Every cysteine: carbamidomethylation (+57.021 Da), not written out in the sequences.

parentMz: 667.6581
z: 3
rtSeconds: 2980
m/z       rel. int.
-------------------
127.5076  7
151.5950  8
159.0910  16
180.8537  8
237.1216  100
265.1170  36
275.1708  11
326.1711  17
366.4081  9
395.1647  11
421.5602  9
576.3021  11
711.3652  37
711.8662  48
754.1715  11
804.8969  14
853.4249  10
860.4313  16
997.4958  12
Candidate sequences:
1) TYEWPIDVHLEEVDQK (0.90)
Modifications: none; Elemental formula: C91H133N21O30; Error: -0.1 ppm; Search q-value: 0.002; From protein: Trafficking protein particle complex subunit (trpp-4, Q20100); Taxon: Caenorhabditis elegans; Measured neutral mass: 1999.952 Da
Assigned peaks: 275.1708 (y2) | 860.4313 (y7) | 997.4958 (y8) | 711.3652 (y12^2+) | 265.1170 (b2) | 237.1216 (a2) | 326.1711 (internal-PID) | 159.0910 (immonium W) | 711.8662 (y12^2+ isotope)

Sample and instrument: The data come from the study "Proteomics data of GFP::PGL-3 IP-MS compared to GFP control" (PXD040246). The sample under study is from Caenorhabditis elegans. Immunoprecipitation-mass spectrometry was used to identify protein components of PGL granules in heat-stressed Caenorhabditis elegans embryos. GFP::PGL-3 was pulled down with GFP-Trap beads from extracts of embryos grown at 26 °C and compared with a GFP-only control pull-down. The proteins underwent trypsin digestion. For these measurements the instrument was Orbitrap Exploris 480 and fragmentation was done by HCD.